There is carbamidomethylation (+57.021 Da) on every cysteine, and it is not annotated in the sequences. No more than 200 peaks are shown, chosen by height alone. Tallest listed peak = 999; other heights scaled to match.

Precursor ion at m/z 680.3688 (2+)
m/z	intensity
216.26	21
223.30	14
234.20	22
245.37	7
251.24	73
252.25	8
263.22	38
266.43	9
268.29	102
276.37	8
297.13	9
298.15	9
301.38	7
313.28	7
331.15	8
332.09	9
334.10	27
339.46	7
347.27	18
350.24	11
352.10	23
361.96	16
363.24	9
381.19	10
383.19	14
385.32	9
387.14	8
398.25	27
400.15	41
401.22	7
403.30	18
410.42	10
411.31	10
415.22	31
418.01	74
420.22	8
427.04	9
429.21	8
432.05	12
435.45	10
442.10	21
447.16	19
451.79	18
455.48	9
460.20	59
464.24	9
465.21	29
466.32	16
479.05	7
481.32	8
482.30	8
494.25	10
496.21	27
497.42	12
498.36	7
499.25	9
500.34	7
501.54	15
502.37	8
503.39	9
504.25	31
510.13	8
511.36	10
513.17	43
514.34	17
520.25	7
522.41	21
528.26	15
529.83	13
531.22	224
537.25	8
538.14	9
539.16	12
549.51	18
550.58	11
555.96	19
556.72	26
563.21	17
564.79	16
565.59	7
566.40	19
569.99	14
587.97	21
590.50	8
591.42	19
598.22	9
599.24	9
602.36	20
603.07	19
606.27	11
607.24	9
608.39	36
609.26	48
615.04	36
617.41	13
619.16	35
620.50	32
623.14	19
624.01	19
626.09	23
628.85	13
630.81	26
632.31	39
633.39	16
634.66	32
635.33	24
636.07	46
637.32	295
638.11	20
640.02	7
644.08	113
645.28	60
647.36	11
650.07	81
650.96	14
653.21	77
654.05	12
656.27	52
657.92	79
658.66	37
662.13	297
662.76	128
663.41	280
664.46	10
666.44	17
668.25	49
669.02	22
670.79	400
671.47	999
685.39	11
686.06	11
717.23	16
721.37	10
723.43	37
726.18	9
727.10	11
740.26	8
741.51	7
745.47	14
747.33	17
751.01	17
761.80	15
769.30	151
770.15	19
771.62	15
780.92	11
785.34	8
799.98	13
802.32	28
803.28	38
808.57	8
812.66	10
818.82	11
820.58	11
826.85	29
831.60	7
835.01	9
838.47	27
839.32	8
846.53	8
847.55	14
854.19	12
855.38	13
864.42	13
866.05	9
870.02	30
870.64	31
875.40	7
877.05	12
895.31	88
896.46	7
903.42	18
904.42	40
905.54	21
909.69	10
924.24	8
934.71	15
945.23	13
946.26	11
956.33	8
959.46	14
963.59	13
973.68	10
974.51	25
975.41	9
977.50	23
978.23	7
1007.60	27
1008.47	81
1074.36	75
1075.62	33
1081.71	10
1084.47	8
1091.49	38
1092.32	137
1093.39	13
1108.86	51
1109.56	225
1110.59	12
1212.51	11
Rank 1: LHTLGDNLLDSR[+6.0201]
Assignment confidence: almost certain
Mods: a heavy SILAC label on R12; Elemental formula: C51[13C]6H96N18O20; Theoretical neutral mass: 1358.7250 Da; Error: -1.4 ppm; Matched intensity: 32%; Species: Mus musculus; Stretches of unproven order: L1-H2, N7-L8, S11-R12
Peaks accounted for: y2 = 268.29, b3-H2O = 334.10, b3 = 352.10, b4 = 465.21, y4 = 496.21, b5-H2O = 504.25, b5 = 522.41, b6 = 637.32, p-H2O++ = 671.47, y7 = 838.47, y7 M+1 = 839.32, y8 = 895.31, y8 M+1 = 896.46, b9 = 977.50, y9 = 1008.47, b10-NH3 = 1075.62, y10-H2O = 1091.49, b10 = 1092.32, b10 M+1 = 1093.39, y10 = 1109.56, y10 M+1 = 1110.59

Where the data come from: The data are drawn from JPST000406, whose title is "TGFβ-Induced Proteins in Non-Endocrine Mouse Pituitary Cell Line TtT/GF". Sample source (organism): Mus musculus. The protein sample was treated with trypsin for digestion. MS used: LTQ Orbitrap. Fragments were measured at unit resolution, so match them within 0.5 m/z.